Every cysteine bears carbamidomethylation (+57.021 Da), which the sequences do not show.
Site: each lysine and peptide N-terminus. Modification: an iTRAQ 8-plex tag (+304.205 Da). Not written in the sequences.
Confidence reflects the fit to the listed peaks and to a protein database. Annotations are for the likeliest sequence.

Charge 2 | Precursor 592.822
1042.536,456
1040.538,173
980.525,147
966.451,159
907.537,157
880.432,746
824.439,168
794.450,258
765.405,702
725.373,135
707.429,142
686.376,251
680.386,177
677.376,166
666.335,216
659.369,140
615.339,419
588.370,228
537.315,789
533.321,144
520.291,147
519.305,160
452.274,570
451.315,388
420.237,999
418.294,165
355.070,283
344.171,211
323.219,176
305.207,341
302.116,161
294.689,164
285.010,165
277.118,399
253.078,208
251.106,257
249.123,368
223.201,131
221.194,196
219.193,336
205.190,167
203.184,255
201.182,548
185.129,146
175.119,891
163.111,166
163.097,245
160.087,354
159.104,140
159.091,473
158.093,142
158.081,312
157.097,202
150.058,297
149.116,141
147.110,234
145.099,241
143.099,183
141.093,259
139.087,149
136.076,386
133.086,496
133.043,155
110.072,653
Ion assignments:
175.119 → y1 +R
666.335 → y5
765.405 → y6 +V
420.237 → b1 +D
519.305 → b2 +V
677.376 → b4 +GT
824.439 → b5 +F
158.093 → y1-NH3
344.171 → y2-NH3
659.369 → b4-H2O
159.091 → immonium W
Putative peptide: DVGTFWR
How sure: very high, 99%
Alternative assignments: none
Modifications: only the fixed ones | Chemical formula: C48[13C]7H81N14[15N]O14 | Theoretical neutral mass: 1183.6293 Da | Explained intensity: 23% | Bond coverage: 5 of 6 | From protein: O-acyltransferase (C7M84_022385, A0A3R7QN61) | Organism: Penaeus vannamei | Residues whose order the peaks leave open: G3-T4

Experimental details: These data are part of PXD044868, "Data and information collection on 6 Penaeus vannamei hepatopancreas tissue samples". Source organism: Penaeus vannamei. Recorded for this sample: material: hepatopancreas; treatment: white spot syndrome virus infection; time: 12 h post infection. The sample was digested using trypsin. Tandem mass spectra were obtained on Q Exactive HF.